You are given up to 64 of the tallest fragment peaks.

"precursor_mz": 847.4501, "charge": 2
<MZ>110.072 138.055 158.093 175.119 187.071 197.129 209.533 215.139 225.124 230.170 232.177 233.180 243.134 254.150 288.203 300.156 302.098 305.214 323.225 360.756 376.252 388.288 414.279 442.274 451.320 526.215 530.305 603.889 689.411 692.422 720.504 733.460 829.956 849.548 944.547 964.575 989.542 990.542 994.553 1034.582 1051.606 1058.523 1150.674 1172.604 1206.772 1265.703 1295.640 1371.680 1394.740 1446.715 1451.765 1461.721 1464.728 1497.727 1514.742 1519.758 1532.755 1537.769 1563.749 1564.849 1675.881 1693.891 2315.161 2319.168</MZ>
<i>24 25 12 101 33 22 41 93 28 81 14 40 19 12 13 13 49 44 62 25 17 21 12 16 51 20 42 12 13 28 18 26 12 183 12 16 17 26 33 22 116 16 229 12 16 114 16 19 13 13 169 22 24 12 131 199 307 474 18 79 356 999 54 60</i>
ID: ELGEDVSDEK[TMTpro]LR (prob. 99%)
Elemental formula: C65[13C]7H121N17[15N]2O27 | Calculated monoisotopic mass: 1692.8855 Da | Intensity explained: 49% | Bond coverage: 11 of 11 | Species: Python bivittatus | Observed mass: 1692.886 Da
Labelled peaks:
precursor	1693.891
y7	1150.674
y4	849.548
y10	1451.765
y6	1051.606
y8	1265.703
y1	175.119
a2	215.139
y11	1564.849
int. GED	302.098
intact tag	305.214
b2-H2O	225.124
y6-NH3	1034.582
b5-H2O	526.215
b2	243.134
y3	720.504
y5	964.575
y9	1394.740
b3	300.156
y2	288.203
y1-NH3	158.093

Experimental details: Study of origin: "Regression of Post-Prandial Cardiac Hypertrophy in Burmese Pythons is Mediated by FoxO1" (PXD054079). organism=Python bivittatus. Conditions of this sample: material: heart ventricle tissue; mixed: pooled feeding timepoints (TMT multiplex). The proteins were cleaved with trypsin. These spectra were measured on Q Exactive HF-X. Where isotope peaks gave a fragment's charge, it was converted to its singly charged m/z.